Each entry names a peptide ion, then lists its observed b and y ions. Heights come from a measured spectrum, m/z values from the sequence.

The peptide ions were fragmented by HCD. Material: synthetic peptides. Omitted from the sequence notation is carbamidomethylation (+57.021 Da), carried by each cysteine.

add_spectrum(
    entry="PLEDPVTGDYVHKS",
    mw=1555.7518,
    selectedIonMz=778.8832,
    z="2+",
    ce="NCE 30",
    mzs=[211.144,234.145,340.187,371.204,455.214,551.780,552.266,633.336,651.335,673.815,726.362,730.357,748.362,752.383,805.384,906.432,924.431,1087.494,1102.553,1186.563,1217.580,1323.622,1346.622],
    intensities=[51,19,34,29,100,18,12,14,10,5,24,9,5,6,15,18,7,5,87,5,22,8,20],
    label=["b2","y2","b3","y3","b4","y10 2+","b5","y5","b6","y12 2+","b13 2+","y13 2+","y6","b7","y7","y8","b9","b10","y10","b11","y11","b12","y12"]
)

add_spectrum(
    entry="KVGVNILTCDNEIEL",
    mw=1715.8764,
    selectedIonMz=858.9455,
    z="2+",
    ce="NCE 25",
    mzs=[132.102,228.171,261.145,374.229,384.261,498.303,607.814,611.388,672.335,724.472,728.877,793.398,825.519,892.372,985.550,993.419,1100.577,1106.503,1214.620,1343.662,1456.746],
    intensities=[2,5,18,11,7,4,11,29,100,32,25,29,16,3,5,9,9,4,4,25,14],
    label=["y1","b2","y2","y3","b4","b5","b11 2+","b6","b12 2+","b7","b13 2+","b14 2+","b8","y7","b9","y8","b10","y9","b11","b12","b13"]
)

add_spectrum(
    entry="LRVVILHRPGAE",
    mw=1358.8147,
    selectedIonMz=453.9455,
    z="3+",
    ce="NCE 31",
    mzs=[148.060,219.098,234.668,270.192,276.119,291.210,333.670,369.261,373.172,390.212,416.282,446.754,468.329,494.332,529.273,545.822,571.369,581.413,606.888,623.873,666.332,694.497,779.416,831.556,892.500],
    intensities=[28,5,3,5,1,2,49,11,28,17,4,3,71,29,42,3,16,88,30,2,100,32,32,2,3],
    label=["y1","y2","b4 2+","b2","y3","b5 2+","y6 2+","b3","y4","y7 2+","b7 2+","y8 2+","b4","b8 2+","y5","y10 2+","b10 2+","b5","b11 2+","y11 2+","y6","b6","y7","b7","y8"]
)

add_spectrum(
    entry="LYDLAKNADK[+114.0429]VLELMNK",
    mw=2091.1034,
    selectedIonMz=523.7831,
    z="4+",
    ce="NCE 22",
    mzs=[147.113,253.144,261.156,277.155,317.665,374.207,392.196,416.219,449.242,486.937,502.756,505.280,506.277,529.956,544.810,567.650,576.303,602.324,605.993,623.825,634.323,649.340,660.347,673.359,694.864,704.398,729.901,747.407,794.422,846.475,850.965],
    intensities=[3,2,8,27,1,8,18,3,12,10,2,25,5,8,6,6,3,3,100,4,37,2,74,9,4,2,3,36,14,6,5],
    label=["y1","y4 2+","y2","b2","y5 2+","y6 2+","y3","b10 3+","b11 3+","b12 3+","b9 2+","y4","y12 3+","y13 3+","y8 2+","y14 3+","b5","y9 2+","y15 3+","b10 2+","y5","b16 3+","y16 3+","b11 2+","y11 2+","b6","b12 2+","y6","b13 2+","y7","b14 2+"]
)

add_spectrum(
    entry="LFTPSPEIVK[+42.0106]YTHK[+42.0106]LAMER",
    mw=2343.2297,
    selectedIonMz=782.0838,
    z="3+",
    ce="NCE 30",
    mzs=[175.119,261.160,304.162,362.207,435.202,463.747,506.239,514.271,619.323,680.856,730.390,786.932,789.429,851.453,899.980,926.488,943.496,992.022,1021.045,1027.535,1042.546,1190.599,1360.704,1459.773],
    intensities=[11,66,3,20,3,7,7,2,15,16,22,24,12,12,86,12,40,100,3,19,43,18,11,9],
    label=["y1","b2","y2","b3","y3","y7 2+","y4","y8 2+","y5","y10 2+","y11 2+","y12 2+","y6","y13 2+","y14 2+","y7","y15 2+","y16 2+","b17 2+","y8","y17 2+","y9","y10","y11"]
)

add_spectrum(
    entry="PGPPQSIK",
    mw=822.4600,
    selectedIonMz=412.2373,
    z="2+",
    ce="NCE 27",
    mzs=[147.113,155.081,252.134,260.197,286.674,335.200,347.229,349.187,363.711,475.287,477.246,564.278,572.340,669.393,677.362,726.414],
    intensities=[14,36,3,3,2,100,6,1,3,2,5,7,32,59,5,88],
    label=["y1","b2","b3","y2","y5 2+","y6 2+","y3","b4","y7 2+","y4","b5","b6","y5","y6","b7","y7"]
)

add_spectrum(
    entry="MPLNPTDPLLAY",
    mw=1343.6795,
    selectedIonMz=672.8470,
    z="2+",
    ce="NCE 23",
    mzs=[182.081,253.118,366.202,456.228,576.339,654.328,769.355,866.408,979.492,1092.576,1163.613],
    intensities=[28,57,7,2,5,2,14,11,100,59,17],
    label=["y1","y2","y3","b4","y5","b6","b7","b8","b9","b10","b11"]
)

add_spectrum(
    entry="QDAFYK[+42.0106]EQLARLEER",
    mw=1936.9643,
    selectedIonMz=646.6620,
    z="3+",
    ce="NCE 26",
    mzs=[175.119,244.093,304.162,315.130,351.698,387.217,443.759,462.198,507.788,572.309,657.362,738.894,812.428,847.947,905.460],
    intensities=[6,9,3,9,1,5,3,2,12,36,65,100,36,35,16],
    label=["y1","b2","y2","b3","y5 2+","y6 2+","y7 2+","b4","y8 2+","y9 2+","y10 2+","y11 2+","y12 2+","y13 2+","y14 2+"]
)

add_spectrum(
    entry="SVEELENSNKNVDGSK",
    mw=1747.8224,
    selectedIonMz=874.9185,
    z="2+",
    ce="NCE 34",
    mzs=[147.113,187.108,234.145,291.166,316.150,406.193,445.193,474.741,505.262,531.762,558.277,596.284,619.305,652.826,687.320,717.347,747.400,781.868,801.362,861.442,948.474,1062.517,1191.560,1244.575,1304.644,1343.644,1433.687,1458.671,1562.729],
    intensities=[24,100,18,78,60,46,53,2,21,7,15,8,42,14,9,9,21,13,1,16,33,46,45,6,22,4,9,2,7],
    label=["y1","b2","y2","y3","b3","y4","b4","y9 2+","y5","y10 2+","b5","y11 2+","y6","y12 2+","b6","y13 2+","y7","y14 2+","b7","y8","y9","y10","y11","b11","y12","b12","y13","b13","y14"]
)

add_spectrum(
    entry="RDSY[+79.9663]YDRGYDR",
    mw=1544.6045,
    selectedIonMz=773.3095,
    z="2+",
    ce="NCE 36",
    mzs=[175.119,272.135,290.146,333.670,510.231,518.698,628.740,637.746,666.332,686.254,695.259,880.287,1256.473,1274.484,1371.500],
    intensities=[100,37,8,3,20,3,16,20,8,43,22,47,8,9,10],
    label=["y1","b2","y2","y5 2+","y4","b7 2+","b9 2+","y9 2+","y5","b10 2+","y10 2+","b6","b9","y9","b10"]
)

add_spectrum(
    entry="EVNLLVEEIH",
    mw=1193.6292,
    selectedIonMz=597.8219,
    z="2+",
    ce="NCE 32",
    mzs=[156.077,229.118,269.161,343.161,398.203,456.245,527.246,569.329,626.314,739.398,852.483,966.525],
    intensities=[100,33,43,58,20,17,49,7,99,99,18,32],
    label=["y1","b2","y2","b3","y3","b4","y4","b5","y5","y6","y7","y8"]
)

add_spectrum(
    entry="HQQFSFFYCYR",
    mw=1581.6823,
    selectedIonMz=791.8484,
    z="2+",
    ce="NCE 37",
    mzs=[175.119,266.125,338.182,394.183,498.213,541.252,628.284,661.276,775.352,808.345,922.421,955.413,1042.445,1085.484,1189.514,1317.572,1445.631],
    intensities=[36,99,17,14,21,6,4,36,6,41,5,37,70,1,78,100,38],
    label=["y1","b2","y2","b3","y3","b4","b5","y4","b6","y5","b7","y6","y7","b8","y8","y9","y10"]
)